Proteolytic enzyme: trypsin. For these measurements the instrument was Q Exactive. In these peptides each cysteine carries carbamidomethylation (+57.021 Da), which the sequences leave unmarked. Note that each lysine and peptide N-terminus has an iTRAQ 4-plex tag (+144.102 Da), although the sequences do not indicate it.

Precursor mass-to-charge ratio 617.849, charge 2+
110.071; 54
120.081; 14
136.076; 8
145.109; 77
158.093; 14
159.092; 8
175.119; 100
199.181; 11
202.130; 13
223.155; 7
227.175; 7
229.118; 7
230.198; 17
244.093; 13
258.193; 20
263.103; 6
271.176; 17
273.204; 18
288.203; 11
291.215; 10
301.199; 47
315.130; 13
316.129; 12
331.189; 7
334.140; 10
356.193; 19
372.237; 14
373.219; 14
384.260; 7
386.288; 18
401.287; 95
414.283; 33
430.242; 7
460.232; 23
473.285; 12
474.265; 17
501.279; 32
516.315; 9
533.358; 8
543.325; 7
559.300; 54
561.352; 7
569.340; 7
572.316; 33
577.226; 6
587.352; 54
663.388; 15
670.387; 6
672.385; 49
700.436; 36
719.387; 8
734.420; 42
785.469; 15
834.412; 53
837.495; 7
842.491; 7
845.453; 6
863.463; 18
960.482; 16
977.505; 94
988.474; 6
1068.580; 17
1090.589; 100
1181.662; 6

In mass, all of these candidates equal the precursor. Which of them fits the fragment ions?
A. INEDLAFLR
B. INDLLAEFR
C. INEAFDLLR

Candidate C, INEAFDLLR. b and y ions matched in the spectrum: 8 for A, 5 for B and 14 for C.

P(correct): 99%
Peak identities: F immonium 120.081, cleaved tag 145.109, y1-NH3+ 158.093, y1+ 175.119, internal LL-CO 199.181, internal LL 227.175, internal DL 229.118, a1+ 230.198, internal NE 244.093, b1+ 258.193, internal FD 263.103, y2-NH3+ 271.176, y2+ 288.203, internal NEA 315.130, internal AFD 334.140, b2+ 372.237, y3-NH3+ 384.260, y3+ 401.287, a3+ 473.285, b3+ 501.279, y4+ 516.315, b4+ 572.316, y5+ 663.388, b5+ 719.387, y6+ 734.420, b6+ 834.412, y7-H2O+ 845.453, y7+ 863.463, y8-NH3+ 960.482, y8+ 977.505